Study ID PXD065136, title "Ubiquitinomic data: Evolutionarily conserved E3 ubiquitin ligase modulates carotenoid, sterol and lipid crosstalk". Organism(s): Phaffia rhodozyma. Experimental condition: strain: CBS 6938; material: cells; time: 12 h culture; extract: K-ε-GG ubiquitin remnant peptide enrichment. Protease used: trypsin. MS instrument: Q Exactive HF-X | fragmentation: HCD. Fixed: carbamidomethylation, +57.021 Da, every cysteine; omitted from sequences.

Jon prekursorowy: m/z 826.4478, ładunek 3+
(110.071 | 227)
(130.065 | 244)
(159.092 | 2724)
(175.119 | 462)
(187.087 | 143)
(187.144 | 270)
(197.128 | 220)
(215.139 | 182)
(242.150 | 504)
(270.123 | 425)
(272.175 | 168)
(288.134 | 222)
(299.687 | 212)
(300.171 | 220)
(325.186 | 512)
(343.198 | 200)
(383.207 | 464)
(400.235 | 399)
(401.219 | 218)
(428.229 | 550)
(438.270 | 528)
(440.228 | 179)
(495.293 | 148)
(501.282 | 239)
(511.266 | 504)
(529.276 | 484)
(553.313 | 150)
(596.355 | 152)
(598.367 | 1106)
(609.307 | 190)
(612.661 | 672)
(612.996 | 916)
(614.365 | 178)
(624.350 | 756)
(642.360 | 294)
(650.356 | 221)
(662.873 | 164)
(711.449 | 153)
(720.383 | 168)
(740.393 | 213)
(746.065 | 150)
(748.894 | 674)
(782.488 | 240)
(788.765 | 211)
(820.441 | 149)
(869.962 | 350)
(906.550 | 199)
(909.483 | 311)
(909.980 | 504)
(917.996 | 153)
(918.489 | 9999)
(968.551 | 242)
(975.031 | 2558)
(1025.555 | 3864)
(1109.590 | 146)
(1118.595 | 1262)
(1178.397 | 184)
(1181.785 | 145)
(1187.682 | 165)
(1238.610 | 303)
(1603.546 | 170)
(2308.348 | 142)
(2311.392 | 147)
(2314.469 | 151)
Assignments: y1 +R 175.119; y6 598.367; y6++ 299.687; y7 +L 711.449; y8 +A 782.488; y10 +GE 968.551; y14++ 720.383; y15++ +G 748.894; y16++ +K[GG] 869.962; y17++ +P 918.489; y18++ +L 975.031; y19++ +T 1025.555; y20++ +W 1118.595; y20+++ 746.065; b3 +AGL 242.150; b4 +W 428.229; b5 +T 529.276; b6 +L 642.360; y17-H2O++ 909.483; y17-NH3++ 909.980; y20-H2O++ 1109.590; b5-H2O 511.266; b6-H2O 624.350; a4 400.235; a5 501.282; a6 614.365; precursor-H2O+++ 820.441; TL-CO internal 187.144; TL-H2O internal 197.128; TL internal 215.139; WT-H2O internal 270.123; LW-CO internal 272.175; WT internal 288.134; LW internal 300.171; LWT-H2O internal 383.207; LWT internal 401.219; W immonium 159.092
Sequence: AGLWTLPK[GG]GGREEGEALPAAALR
ID confidence: secure
Other candidates: none in contention
Modified residues: a diglycine remnant of ubiquitin on K8
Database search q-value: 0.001
From protein: Diadenosine and diphosphoinositol polyphosphate phosphohydrolase (A0A0F7SEC1)
Residues the ladder does not order: A1-L3, G10-E13, G14-E15, P18-L22